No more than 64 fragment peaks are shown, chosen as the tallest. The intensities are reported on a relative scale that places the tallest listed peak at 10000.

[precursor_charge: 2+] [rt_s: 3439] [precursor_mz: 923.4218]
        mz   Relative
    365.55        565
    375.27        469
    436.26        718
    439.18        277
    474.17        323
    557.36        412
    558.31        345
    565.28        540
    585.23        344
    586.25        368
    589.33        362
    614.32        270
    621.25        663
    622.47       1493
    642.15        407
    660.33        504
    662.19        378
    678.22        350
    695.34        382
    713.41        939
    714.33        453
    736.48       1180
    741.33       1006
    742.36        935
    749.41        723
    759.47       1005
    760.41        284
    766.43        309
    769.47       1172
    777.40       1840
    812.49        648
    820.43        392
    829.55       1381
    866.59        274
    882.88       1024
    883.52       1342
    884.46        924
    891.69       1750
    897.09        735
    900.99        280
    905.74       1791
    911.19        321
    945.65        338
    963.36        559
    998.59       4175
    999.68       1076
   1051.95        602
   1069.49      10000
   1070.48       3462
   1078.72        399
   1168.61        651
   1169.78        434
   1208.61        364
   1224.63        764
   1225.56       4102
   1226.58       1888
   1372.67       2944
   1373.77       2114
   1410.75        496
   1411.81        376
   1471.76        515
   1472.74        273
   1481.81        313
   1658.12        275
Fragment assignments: y4 436.26, y5 565.28, y6 622.47, y7 769.47, y8 883.52, y9 998.59, y10 1069.49, y11 1168.61, y12 1225.56, y13 1372.67, y14 1471.76, y14^2+ 736.48, y16^2+ 829.55, b4 375.27, b5 474.17, b6 621.25, b8 777.40, b10 963.36, b12 1224.63, b14 1410.75, b15 1481.81, y12-NH3 1208.61, b7-H2O 660.33, b8-H2O 759.47, a8 749.41, y8 M+1 884.46, y9 M+1 999.68, y10 M+1 1070.48, y11 M+1 1169.78, y12 M+1 1226.58, y13 M+1 1373.77, b14 M+1 1411.81, y14 M+1 1472.74
Proposed sequence: STGEVM[Oxidation]GVADNFGEAFAK, high, 99%
Mods: oxidation on M6 | Formula: C79H120N20O29S | Matched intensity: 74% | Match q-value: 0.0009 | Protein: Carbamoyl phosphate synthase large chain (carB, A0A4Q0T181) | Position in protein: 925-942 | Measured neutral mass: 1844.829 Da

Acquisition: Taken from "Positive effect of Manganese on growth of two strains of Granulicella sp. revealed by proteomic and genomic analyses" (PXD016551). Species: Granulicella sp. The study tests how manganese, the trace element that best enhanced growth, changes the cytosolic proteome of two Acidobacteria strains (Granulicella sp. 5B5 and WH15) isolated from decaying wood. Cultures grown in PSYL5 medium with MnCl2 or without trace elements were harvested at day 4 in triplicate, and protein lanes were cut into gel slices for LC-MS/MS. Cells bead-beaten in TE buffer, cytosolic proteins separated by SDS-PAGE, lanes cut into 10 slices, in-gel trypsin digestion; EASY-nLC II 76 min gradient, LTQ Orbitrap Velos, data-dependent top-20 CID, positive mode. Sample details: strain: WH15; genome: CP042596; material: cells (cytosolic protein extract); time: day 4 of growth; medium: PSYL5 medium. Digestion: trypsin. Acquisition: CID on LTQ Orbitrap Velos. Expect fragment mass errors of up to 0.5 m/z.